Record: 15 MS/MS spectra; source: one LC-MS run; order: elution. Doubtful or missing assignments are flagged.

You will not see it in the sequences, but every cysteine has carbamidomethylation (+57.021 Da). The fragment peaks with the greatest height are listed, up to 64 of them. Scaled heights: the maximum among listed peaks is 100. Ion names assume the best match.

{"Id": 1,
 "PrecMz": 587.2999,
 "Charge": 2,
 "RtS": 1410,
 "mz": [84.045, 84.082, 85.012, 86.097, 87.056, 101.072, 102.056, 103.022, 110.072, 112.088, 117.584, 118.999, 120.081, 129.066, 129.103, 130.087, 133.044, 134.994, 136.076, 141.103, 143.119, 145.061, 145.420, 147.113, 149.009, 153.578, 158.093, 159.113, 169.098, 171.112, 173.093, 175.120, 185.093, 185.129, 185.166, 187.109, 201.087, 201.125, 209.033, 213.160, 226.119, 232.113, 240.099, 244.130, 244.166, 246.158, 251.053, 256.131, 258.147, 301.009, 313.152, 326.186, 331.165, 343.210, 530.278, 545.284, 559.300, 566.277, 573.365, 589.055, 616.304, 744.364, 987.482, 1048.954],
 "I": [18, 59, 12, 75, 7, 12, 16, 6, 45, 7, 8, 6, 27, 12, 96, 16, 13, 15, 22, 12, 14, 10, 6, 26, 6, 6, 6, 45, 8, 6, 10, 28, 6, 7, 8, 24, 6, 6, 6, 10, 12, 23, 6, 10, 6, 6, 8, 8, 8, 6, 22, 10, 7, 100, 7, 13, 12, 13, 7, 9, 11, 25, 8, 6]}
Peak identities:
mz,ion
246.158,y2
343.210,y3
616.304,y6
744.364,y8
987.482,y11
187.109,b2
244.130,b3
331.165,b4
326.186,y3-NH3
169.098,b2-H2O
226.119,b3-H2O
313.152,b4-H2O
159.113,a2
Assignment: SVGSVGAGTDPGR(me) (35%) / none of these (65%)
Precursor neutral mass: 1172.585 Da

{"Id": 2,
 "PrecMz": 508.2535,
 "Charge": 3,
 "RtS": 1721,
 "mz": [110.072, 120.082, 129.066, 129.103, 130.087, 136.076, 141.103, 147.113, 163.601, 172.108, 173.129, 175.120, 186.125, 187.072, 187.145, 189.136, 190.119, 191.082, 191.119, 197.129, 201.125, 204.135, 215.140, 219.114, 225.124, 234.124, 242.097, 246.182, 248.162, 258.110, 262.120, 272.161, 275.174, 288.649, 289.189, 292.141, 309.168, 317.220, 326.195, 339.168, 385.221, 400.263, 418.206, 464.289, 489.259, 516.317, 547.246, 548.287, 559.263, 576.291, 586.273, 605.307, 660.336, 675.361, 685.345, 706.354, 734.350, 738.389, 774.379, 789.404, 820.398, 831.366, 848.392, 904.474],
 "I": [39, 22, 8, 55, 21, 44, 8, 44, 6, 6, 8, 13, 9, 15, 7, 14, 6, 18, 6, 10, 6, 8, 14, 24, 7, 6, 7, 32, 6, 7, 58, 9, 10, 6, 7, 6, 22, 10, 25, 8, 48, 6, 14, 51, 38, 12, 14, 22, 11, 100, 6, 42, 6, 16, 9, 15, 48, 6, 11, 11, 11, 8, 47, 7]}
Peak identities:
mz,ion
189.136,y1
326.195,y2
163.601,y2++
489.259,y3
576.291,y4
288.649,y4++
675.361,y5
789.404,y6
385.221,b3
548.287,b4
605.307,b5
734.350,b6
848.392,b7
172.108,y1-NH3
309.168,y2-NH3
559.263,y4-NH3
831.366,b7-NH3
706.354,a6
820.398,a7
187.072,internal GE
110.072,immonium H
136.076,immonium Y
Assignment: RIDYGENVSYHR(me) (90%)
Modifications: methylation on R12
Elemental formula: C66H99N21O21
Calculated mass: 1521.7324 Da
Precursor error: +4.1 ppm
Precursor neutral mass: 1521.739 Da

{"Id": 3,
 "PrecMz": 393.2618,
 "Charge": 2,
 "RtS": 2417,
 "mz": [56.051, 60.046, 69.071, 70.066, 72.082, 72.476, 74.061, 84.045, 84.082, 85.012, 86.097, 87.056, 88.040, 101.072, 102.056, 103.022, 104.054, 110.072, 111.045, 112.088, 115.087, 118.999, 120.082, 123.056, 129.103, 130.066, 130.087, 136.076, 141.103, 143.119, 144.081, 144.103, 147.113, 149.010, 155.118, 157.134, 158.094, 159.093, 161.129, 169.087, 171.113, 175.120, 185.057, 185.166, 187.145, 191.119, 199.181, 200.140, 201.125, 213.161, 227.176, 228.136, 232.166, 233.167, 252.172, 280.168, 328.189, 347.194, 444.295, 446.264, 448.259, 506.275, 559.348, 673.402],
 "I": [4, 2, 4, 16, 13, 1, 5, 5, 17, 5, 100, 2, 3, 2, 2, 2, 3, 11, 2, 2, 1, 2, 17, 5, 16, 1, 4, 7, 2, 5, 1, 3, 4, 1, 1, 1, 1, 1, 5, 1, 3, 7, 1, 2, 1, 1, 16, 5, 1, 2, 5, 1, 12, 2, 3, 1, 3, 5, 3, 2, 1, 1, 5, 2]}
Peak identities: -
Assignment: unknown
Precursor neutral mass: 784.509 Da

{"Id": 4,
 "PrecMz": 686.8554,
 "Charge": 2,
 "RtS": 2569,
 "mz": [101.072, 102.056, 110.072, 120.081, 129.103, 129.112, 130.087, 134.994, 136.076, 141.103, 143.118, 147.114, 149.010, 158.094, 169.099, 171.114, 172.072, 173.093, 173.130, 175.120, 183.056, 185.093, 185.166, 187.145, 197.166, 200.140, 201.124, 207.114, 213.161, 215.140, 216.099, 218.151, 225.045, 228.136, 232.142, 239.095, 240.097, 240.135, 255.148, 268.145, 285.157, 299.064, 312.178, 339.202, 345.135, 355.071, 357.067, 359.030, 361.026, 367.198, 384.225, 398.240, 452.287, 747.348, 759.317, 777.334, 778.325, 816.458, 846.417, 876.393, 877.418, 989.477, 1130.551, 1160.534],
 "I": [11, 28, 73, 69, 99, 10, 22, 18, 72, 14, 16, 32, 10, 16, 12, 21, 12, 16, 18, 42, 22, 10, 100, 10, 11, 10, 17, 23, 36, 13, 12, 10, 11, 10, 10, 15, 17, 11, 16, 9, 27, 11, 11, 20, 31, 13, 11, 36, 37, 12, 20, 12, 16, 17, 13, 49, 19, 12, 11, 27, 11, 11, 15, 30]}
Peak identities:
mz,ion
175.120,y1
232.142,y2
747.348,y6
876.393,y7
989.477,y8
1160.534,y10
213.161,b2
384.225,b4
158.094,y1-NH3
367.198,b4-NH3
185.166,a2
285.157,internal IGN
398.240,internal IGNL
101.072,immonium Q
102.056,immonium E
129.112,immonium R
Assignment: VIGNLEWSNQGR (75%) / none of these (25%)
Precursor neutral mass: 1371.696 Da

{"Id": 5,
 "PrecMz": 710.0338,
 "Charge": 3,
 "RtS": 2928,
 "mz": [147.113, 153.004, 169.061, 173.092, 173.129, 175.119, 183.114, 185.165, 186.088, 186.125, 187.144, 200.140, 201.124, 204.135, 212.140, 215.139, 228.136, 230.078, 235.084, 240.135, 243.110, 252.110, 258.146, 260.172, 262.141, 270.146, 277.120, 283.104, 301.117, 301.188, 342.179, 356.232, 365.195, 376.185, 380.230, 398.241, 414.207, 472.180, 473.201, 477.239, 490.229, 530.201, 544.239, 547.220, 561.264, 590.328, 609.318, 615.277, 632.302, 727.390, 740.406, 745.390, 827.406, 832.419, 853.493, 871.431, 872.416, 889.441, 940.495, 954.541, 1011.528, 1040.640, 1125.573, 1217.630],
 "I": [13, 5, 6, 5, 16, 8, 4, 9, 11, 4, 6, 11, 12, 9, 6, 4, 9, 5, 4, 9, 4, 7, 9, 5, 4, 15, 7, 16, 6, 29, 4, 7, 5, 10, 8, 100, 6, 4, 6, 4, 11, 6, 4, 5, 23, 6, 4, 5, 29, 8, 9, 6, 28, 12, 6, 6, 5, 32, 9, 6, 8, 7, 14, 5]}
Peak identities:
mz,ion
147.113,y1
262.141,y2
376.185,y3
490.229,y4
561.264,y5
632.302,y6
745.390,y7
832.419,y8
889.441,y9
356.232,b3
827.406,b7
414.207,b7++
940.495,b8
1011.528,b9
1125.573,b10
473.201,y4-NH3
544.239,y5-NH3
615.277,y6-NH3
871.431,y9-H2O
872.416,y9-NH3
240.135,internal IGS-H2O
258.146,internal IGS
342.179,internal VQN
472.180,internal NQND
Assignment: KVQNQNDIANIGSIAANNDK picked at isotope +1 (99%)
Modifications: none
Elemental formula: C87H147N29O33
Calculated mass: 2126.0716 Da
Precursor neutral mass: 2127.080 Da (M+1 peak)

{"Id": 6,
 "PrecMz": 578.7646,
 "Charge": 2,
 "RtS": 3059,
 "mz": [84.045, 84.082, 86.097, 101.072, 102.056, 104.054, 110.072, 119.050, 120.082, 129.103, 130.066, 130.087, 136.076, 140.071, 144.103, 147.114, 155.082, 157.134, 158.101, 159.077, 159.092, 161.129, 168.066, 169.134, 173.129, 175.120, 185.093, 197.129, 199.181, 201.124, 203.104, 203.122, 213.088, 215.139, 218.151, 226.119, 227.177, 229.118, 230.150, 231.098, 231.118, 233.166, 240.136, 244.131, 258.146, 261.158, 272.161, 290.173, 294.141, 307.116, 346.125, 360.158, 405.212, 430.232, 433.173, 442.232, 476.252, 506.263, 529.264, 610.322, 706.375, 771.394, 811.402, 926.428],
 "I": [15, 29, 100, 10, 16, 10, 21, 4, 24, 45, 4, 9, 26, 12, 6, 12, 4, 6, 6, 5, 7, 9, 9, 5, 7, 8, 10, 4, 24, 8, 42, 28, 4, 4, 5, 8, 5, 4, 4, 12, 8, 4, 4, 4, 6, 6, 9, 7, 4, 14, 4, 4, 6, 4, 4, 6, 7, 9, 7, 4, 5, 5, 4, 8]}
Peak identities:
mz,ion
147.114,y1
290.173,y2
476.252,y3
811.402,y6
926.428,y7
231.098,b2
346.125,b3
129.103,y1-H2O
130.087,y1-NH3
272.161,y2-H2O
213.088,b2-H2O
203.104,a2
84.045,immonium E-H2O
84.082,immonium K-NH3
102.056,immonium E
120.082,immonium F
159.092,immonium W
Assignment: TEDSFTWE(me)K (75%) / none of these (25%)
Precursor neutral mass: 1155.515 Da

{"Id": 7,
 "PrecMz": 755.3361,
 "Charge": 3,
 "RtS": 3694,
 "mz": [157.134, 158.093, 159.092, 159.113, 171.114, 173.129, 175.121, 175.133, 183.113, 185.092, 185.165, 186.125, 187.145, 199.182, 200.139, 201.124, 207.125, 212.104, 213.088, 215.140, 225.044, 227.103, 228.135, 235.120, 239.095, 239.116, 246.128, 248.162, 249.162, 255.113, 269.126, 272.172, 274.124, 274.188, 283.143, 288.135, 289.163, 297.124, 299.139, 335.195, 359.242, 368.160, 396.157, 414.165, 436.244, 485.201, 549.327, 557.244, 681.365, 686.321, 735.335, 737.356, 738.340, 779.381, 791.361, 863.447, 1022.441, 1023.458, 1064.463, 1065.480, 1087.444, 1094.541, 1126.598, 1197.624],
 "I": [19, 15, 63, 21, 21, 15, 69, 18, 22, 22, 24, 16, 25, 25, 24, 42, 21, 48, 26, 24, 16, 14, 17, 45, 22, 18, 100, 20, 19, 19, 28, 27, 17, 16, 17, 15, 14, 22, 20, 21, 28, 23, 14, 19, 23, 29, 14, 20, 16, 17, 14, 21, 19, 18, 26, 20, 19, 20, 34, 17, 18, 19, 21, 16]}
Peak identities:
mz,ion
248.162,y2
335.195,y3
436.244,y4
549.327,y5
779.381,y7
274.124,b2
1064.463,b9
246.128,a2
557.244,internal PGICE
Assignment: CIPHPGICEICM(ox)DDITSTK picked at isotope +1 (75%) / none of these (25%)
Precursor neutral mass: 2262.986 Da (M+1 peak)

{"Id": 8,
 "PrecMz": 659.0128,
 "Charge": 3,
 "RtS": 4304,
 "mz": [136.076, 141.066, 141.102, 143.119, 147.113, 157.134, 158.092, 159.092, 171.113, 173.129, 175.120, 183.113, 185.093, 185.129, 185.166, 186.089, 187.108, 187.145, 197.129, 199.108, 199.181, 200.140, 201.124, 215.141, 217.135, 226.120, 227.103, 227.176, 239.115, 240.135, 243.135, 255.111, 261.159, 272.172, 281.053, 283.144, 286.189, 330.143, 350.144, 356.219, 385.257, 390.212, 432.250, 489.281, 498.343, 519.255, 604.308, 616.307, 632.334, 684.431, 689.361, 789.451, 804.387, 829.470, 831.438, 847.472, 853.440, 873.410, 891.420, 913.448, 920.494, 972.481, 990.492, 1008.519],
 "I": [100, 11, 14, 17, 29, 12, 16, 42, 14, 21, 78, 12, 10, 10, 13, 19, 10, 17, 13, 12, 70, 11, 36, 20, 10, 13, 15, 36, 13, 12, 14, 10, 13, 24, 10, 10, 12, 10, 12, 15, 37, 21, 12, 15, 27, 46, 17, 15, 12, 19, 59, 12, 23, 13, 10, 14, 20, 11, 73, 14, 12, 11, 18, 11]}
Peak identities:
mz,ion
175.120,y1
390.212,y3
519.255,y4
632.334,y5
689.361,y6
804.387,y7
891.420,y8
990.492,y9
227.176,b2
158.092,y1-NH3
873.410,y8-H2O
972.481,y9-H2O
853.440,b8-H2O
199.181,a2
330.143,internal SNQ
Assignment: IISNQEVSIVSDGIETNR picked at isotope +1 (98%)
Modifications: none
Elemental formula: C82H140N24O32
Calculated mass: 1973.0065 Da
Species: Kuenenia stuttgartiensis
Precursor neutral mass: 1974.017 Da (M+1 peak)

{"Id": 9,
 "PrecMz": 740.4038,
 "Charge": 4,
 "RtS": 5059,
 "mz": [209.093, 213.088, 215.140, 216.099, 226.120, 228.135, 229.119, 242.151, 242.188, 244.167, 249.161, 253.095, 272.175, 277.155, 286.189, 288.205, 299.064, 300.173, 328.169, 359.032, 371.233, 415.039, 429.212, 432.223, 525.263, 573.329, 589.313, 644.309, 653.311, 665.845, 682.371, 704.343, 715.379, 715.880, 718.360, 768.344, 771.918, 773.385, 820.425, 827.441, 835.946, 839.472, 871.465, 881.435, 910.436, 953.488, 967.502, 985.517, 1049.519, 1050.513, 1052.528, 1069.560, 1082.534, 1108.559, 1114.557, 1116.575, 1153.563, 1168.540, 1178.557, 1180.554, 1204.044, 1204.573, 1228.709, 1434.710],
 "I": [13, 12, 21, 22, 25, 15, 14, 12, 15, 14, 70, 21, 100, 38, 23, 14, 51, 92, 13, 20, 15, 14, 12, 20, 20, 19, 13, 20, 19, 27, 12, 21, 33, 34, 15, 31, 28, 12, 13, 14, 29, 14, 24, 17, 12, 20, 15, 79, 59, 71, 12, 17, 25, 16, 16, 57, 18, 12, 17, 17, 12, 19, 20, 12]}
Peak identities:
mz,ion
665.845,y11++
715.379,y12++
771.918,y13++
835.946,y14++
871.465,y15++
1116.575,y19++
242.188,b2
371.233,b3
827.441,y14-NH3++
715.880,y12++ 13C
Assignment: IKEINKPETYAQLVSENVAEQLERR picked at isotope +1 (90%)
Modifications: none
Elemental formula: C128H213N37O43
Calculated mass: 2956.5618 Da
Species: Kuenenia stuttgartiensis
Precursor neutral mass: 2957.586 Da (M+1 peak)

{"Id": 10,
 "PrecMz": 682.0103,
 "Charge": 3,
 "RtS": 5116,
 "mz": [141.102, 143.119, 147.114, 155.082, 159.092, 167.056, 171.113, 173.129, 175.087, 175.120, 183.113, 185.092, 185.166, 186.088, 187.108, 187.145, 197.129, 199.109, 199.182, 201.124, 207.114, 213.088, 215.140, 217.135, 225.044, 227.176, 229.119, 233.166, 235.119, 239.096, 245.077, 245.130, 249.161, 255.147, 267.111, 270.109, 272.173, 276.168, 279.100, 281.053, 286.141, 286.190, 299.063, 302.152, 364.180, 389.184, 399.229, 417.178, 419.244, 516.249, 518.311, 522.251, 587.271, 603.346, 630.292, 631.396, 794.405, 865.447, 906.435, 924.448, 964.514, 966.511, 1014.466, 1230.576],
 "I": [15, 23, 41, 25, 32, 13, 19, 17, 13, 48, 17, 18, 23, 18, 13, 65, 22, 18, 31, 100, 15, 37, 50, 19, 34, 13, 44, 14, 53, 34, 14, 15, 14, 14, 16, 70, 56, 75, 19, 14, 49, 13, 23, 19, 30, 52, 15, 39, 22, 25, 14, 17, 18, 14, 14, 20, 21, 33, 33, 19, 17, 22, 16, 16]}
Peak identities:
mz,ion
175.120,y1
272.173,y2
419.244,y3
518.311,y4
631.396,y5
255.147,y2-NH3
Assignment: FKESDVGLSGN(deam)YDLVFPR (65%) / FKESDVGLSGNYDLVFPR picked at isotope +1 (20%) / none of these (15%)
A deamidated peptide is hard to tell from a heavier isotope of the unmodified one.
Precursor neutral mass: 2043.009 Da

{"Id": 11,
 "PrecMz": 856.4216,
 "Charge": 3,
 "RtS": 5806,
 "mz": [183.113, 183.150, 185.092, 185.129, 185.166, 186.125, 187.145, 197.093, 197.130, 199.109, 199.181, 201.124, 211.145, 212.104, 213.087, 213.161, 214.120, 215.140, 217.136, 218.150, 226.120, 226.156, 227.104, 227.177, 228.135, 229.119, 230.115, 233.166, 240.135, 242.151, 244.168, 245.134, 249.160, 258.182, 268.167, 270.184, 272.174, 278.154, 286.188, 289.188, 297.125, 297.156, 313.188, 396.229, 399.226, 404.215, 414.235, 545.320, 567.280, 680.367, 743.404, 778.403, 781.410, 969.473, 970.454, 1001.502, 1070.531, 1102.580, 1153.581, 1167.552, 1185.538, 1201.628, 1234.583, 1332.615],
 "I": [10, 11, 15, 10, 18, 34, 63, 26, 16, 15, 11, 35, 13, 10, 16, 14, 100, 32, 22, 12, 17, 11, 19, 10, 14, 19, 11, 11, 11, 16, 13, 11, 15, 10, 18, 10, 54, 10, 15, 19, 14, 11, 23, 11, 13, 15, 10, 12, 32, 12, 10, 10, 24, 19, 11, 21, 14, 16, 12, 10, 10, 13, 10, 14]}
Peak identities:
mz,ion
218.150,y2
289.188,y3
404.215,y4
567.280,y5
680.367,y6
781.410,y7
969.473,y9
1070.531,y10
1185.538,y11
1332.615,y12
214.120,b2
313.188,b3
414.235,b4
201.124,y2-NH3
1167.552,y11-H2O
197.093,b2-NH3
396.229,b4-H2O
186.125,a2
Assignment: VNVTIDGKDYQFDTGMTIYDAAK picked at isotope +2 (95%)
Modifications: none
Elemental formula: C113H173N27O39S
Calculated mass: 2564.2105 Da
Species: Kuenenia stuttgartiensis
Precursor neutral mass: 2566.243 Da (M+2 peak)

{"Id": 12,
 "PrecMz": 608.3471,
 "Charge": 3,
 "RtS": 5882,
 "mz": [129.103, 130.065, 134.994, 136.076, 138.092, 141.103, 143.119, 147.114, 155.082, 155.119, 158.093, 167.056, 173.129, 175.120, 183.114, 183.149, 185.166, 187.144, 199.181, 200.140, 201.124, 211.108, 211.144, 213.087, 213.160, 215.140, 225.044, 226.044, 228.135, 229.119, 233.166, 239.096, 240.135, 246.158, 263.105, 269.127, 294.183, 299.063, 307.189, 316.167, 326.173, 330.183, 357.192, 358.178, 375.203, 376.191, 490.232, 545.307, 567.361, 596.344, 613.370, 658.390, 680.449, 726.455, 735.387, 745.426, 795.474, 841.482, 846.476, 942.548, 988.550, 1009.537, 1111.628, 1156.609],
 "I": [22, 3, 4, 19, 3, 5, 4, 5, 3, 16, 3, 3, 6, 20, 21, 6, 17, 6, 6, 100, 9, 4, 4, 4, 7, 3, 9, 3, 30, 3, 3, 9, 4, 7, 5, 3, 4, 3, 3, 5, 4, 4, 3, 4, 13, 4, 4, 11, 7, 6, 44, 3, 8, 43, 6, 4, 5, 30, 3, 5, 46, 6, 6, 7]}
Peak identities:
mz,ion
175.120,y1
246.158,y2
375.203,y3
545.307,y5
658.390,y6
745.426,y7
846.476,y8
1009.537,y9
1156.609,y10
213.160,b2
158.093,y1-NH3
357.192,y3-H2O
358.178,y3-NH3
795.474,b7-H2O
185.166,a2
136.076,immonium Y
Assignment: IVDPLKFYTSLGIEAR picked at isotope +1 (99%)
Modifications: none
Elemental formula: C85H136N20O24
Calculated mass: 1821.0036 Da
Precursor neutral mass: 1822.019 Da (M+1 peak)

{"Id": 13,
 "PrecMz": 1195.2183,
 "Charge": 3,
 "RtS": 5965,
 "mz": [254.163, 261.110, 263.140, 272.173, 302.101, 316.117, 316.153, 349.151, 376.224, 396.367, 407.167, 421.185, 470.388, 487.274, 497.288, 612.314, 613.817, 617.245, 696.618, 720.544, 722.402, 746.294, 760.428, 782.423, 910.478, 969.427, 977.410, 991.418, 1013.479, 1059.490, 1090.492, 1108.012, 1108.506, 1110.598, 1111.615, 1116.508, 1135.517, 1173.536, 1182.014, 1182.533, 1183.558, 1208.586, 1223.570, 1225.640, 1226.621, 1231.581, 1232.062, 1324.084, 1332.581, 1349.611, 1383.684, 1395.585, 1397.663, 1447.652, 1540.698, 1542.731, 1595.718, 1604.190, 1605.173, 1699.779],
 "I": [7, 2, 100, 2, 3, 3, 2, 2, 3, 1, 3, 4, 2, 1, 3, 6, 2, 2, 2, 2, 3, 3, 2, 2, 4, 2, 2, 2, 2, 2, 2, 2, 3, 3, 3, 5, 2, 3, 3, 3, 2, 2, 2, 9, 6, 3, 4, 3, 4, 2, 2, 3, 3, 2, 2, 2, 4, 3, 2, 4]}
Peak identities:
mz,ion
263.140,y2
376.224,y3
254.163,b2
497.288,b4
612.314,b5
782.423,b7
910.478,b8
1110.598,b10
1225.640,b11
1383.684,b13
1699.779,b16
1059.490,b20++
1116.508,b21++
1182.014,b22++
1231.581,b23++
1332.581,b25++
1447.652,y13-NH3
1208.586,b11-NH3
1108.012,b21-NH3++
1173.536,b22-NH3++
1324.084,b25-NH3++
316.117,internal GEE
316.153,internal SLD
1108.506,b21-NH3++ 13C
Assignment: RPKDDLGQSLDSANSDTTSENMVSDINGEEIPF picked at isotope +2 (55%) / RPKDDLGQSLDSANSDTTSENMVSDIN(deam)GEEIPF picked at isotope +1 (40%)
A deamidated peptide is hard to tell from a heavier isotope of the unmodified one.
Species: Kuenenia stuttgartiensis
Precursor neutral mass: 3582.633 Da (M+2 peak)

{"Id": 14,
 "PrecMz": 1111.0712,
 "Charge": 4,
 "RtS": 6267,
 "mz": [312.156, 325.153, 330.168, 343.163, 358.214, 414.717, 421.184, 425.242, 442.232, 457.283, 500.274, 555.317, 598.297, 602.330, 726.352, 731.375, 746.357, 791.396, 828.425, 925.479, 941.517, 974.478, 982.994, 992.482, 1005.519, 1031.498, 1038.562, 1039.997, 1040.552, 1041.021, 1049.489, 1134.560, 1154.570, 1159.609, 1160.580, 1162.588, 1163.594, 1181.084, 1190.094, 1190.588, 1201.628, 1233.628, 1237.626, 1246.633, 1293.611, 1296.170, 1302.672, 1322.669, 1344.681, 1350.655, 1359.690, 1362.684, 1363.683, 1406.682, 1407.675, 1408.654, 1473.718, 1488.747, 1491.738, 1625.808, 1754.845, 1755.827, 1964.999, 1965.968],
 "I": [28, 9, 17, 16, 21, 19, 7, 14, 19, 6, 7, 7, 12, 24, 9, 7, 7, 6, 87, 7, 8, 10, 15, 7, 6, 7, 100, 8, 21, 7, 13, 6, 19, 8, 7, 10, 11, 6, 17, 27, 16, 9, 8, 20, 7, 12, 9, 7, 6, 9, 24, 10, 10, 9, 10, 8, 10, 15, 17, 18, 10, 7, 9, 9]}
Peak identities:
mz,ion
602.330,y5
731.375,y6
828.425,y7
414.717,y7++
941.517,y8
1038.562,y9
1201.628,y10
1302.672,y11
1359.690,y12
1488.747,y13
1625.808,y14
1754.845,y15
1964.999,y17
982.994,y17++
1154.570,y20++
1190.094,y21++
1246.633,y22++
1296.170,y23++
330.168,b3
500.274,b5
1233.628,b11
1362.684,b12
1491.738,b13
746.357,b13++
1134.560,b30+++
925.479,y16-H2O++
974.478,y17-NH3++
1031.498,y18-NH3++
1181.084,y21-H2O++
1237.626,y22-H2O++
312.156,b3-H2O
425.242,b4-H2O
1344.681,b12-H2O
1473.718,b13-H2O
358.214,internal PFL
442.232,internal EAQL
457.283,internal PFLV
1190.588,y21++ 13C
1363.683,b12 13C
Assignment: EVTIGDETFKLEEPFLVLATQNPIEHEGTYPLPEAQLDR picked at isotope +2 (99%)
Modifications: none
Elemental formula: C200H308N48O66
Calculated mass: 4438.2220 Da
Species: Kuenenia stuttgartiensis
Precursor neutral mass: 4440.256 Da (M+2 peak)

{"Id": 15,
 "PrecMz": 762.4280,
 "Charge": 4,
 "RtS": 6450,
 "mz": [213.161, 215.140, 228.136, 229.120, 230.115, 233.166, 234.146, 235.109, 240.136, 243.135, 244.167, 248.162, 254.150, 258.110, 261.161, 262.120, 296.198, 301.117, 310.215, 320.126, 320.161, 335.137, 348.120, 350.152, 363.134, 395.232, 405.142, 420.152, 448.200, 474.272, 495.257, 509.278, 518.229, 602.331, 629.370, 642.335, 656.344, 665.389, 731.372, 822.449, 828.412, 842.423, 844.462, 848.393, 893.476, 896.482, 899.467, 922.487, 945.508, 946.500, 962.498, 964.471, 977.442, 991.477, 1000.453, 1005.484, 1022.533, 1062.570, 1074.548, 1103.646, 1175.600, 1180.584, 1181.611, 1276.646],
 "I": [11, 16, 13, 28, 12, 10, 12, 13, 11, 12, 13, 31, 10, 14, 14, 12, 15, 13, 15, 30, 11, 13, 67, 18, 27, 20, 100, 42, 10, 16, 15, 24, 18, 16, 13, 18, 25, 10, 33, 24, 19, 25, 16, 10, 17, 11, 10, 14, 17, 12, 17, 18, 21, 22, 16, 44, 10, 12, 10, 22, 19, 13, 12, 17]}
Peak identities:
mz,ion
474.272,y4
602.331,y5
731.372,y6
844.462,y7
945.508,y8
1074.548,y9
1175.600,y10
1276.646,y11
254.150,b3-H2O
896.482,b10-H2O
244.167,a3
Assignment: GITQIGLSSGIPVIYGVITTETLEQAIDR picked at isotope +2 (90%)
Modifications: none
Elemental formula: C135H226N34O45
Calculated mass: 3043.6441 Da
Species: Kuenenia stuttgartiensis
Precursor neutral mass: 3045.683 Da (M+2 peak)

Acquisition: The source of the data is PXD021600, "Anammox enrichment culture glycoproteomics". Species in the dataset: Candidatus Kuenenia stuttgartensis and Candidatus Brocadia sapporoensis. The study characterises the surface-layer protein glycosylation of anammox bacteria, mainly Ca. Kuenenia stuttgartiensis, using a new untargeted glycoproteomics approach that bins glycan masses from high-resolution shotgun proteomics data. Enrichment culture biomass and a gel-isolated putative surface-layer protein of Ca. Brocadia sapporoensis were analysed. Conditions of this sample: material: enrichment culture biomass. enzyme=trypsin. MS instrument: Q Exactive | fragmentation: HCD.